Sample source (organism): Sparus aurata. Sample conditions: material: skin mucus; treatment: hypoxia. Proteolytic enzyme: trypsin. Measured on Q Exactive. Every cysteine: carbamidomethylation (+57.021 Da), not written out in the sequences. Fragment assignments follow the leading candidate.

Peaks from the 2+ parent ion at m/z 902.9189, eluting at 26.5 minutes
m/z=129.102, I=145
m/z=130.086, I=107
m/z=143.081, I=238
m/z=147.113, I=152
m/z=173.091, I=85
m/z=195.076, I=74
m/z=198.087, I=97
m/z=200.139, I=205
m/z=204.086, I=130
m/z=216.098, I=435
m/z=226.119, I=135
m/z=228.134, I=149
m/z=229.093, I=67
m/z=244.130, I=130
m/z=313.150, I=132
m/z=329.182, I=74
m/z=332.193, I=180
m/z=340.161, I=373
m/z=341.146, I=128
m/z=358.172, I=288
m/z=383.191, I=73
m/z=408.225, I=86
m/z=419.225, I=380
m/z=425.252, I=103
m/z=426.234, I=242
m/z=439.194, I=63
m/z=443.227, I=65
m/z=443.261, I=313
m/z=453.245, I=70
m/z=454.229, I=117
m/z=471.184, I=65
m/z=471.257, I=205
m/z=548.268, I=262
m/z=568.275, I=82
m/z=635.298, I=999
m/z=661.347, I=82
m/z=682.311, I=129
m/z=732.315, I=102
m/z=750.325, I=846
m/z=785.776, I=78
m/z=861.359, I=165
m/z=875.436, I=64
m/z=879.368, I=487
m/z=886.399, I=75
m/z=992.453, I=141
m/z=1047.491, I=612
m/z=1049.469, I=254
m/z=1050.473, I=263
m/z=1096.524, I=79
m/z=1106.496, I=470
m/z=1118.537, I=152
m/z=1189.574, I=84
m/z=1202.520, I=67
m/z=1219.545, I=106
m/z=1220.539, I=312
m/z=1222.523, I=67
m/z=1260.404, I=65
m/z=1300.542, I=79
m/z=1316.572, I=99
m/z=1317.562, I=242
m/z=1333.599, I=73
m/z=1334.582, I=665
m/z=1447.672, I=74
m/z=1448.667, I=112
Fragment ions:
y1-H2O 129.102
y1-NH3 130.086
b2 143.081
y1 147.113
int(AT) 173.091
int(TN-H2O) 198.087
y2-H2O 200.139
int(TN) 216.098
b3-H2O 226.119
int(NI) 228.134
int(NN) 229.093
b3 244.130
int(TNI) 329.182
y4 332.193
b4-H2O 340.161
b4-NH3 341.146
b4 358.172
y5 419.225
int(TNIN) 443.227
a5 443.261
b5-H2O 453.245
b5-NH3 454.229
b5 471.257
y6 548.268
b6-NH3 568.275
y7 635.298
b7-NH3 682.311
y8-H2O 732.315
y8 750.325
y9-H2O 861.359
y9 879.368
y10 992.453
y11 1049.469
y11 iso1 1050.473
y12 1106.496
y13-H2O 1202.520
y13 1220.539
y14-H2O 1316.572
y14-NH3 1317.562
y14 1334.582
y15 1447.672
y15 iso1 1448.667
First choice: AATNINNGGLEN[Deamidated]SESGGAK [0.99]
Precursor error: -0.1 ppm
Bond coverage: 15 of 18
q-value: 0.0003
From protein: Amine oxidase (LOC115589981, A0A671U7Z9)
Organism: Sparus aurata